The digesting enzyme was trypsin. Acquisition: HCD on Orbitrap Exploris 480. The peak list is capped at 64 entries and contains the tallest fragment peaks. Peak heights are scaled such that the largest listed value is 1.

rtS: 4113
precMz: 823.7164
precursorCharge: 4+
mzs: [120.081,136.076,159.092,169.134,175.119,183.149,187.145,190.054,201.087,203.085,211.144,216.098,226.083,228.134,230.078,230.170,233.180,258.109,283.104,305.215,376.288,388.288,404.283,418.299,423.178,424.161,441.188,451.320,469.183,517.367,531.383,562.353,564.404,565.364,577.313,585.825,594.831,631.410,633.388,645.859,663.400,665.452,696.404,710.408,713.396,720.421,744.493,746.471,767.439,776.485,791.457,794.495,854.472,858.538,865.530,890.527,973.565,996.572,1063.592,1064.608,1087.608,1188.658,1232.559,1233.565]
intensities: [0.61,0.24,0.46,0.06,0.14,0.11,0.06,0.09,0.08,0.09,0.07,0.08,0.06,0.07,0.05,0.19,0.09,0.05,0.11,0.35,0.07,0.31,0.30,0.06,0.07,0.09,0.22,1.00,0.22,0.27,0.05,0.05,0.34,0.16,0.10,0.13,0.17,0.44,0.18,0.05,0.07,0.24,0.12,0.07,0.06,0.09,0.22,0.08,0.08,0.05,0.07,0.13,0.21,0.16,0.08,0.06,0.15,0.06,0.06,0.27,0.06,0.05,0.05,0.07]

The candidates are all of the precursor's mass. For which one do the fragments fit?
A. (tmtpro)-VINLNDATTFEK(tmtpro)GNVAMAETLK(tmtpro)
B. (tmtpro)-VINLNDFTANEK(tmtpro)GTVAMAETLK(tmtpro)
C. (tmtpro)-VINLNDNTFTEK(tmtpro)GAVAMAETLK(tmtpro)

C fits best. Matched fragment ions of the b and y series: 13 for A, 13 for B and 15 for C.

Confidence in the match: confident
Identified fragments: immonium F 120.081 | int AE 201.087 | int AM 203.085 | int NT 216.098 | int IN 228.134 | int ND 230.078 | whole tag 305.215 | a1 376.288 | b1 404.283 | y1 451.320 | b2 517.367 | int EK(tmtpro) 562.353 | y2 564.404 | b3 631.410 | int TEK(tmtpro) 663.400 | y3 665.452 | int TEK(tmtpro)G 720.421 | b4 744.493 | y4-H2O 776.485 | y4 794.495 | b5 858.538 | y5 865.530 | b6 973.565 | y6 996.572 | b14++ 1063.592 | b7 1087.608 | b8 1188.658